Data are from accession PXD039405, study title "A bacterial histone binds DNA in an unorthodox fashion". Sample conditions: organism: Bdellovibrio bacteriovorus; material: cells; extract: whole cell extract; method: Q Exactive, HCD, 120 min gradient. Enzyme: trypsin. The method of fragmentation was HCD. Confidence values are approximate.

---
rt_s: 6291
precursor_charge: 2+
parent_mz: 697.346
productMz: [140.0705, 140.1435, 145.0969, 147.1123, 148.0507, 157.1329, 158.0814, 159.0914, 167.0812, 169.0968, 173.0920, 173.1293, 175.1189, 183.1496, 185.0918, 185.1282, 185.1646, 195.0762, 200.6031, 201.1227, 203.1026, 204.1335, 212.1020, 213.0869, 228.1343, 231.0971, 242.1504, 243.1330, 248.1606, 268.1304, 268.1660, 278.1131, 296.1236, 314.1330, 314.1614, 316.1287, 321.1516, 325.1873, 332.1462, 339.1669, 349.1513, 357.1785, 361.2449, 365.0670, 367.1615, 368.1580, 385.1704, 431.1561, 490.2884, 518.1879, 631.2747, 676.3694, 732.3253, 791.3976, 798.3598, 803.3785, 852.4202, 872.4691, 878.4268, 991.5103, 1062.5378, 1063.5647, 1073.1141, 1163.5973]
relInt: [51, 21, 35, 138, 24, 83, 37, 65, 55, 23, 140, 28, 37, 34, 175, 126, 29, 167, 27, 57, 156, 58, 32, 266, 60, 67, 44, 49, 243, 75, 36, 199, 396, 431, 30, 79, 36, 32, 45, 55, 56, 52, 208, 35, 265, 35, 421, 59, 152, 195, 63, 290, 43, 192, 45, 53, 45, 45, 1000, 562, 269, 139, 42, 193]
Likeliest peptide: ETTALSDWEITK
Probability: 0.99
Runners-up: nothing close
Theoretical neutral mass: 1392.6773 Da
Intensity explained: 68%
Cleavages seen: 10 of 11
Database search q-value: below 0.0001
Order not shown by the fragments: E1-T2
Fragment assignments: 145.10 internal TA-CO, 147.11 y1, 157.13 internal AL-CO, 159.09 imm(W), 173.09 internal TA, 173.13 internal LS-CO, 185.13 internal AL, 201.12 internal LS, 203.10 a2, 213.09 b2-H2O, 231.10 b2, 243.13 internal EI, 248.16 y2, 314.13 b3-H2O, 316.13 internal WE, 332.15 b3, 361.24 y3, 385.17 b4-H2O, 431.16 internal DWE, 490.29 y4, 518.19 internal SDWE, 676.37 y5, 791.40 y6, 878.43 y7, 991.51 y8, 1062.54 y9, 1163.60 y10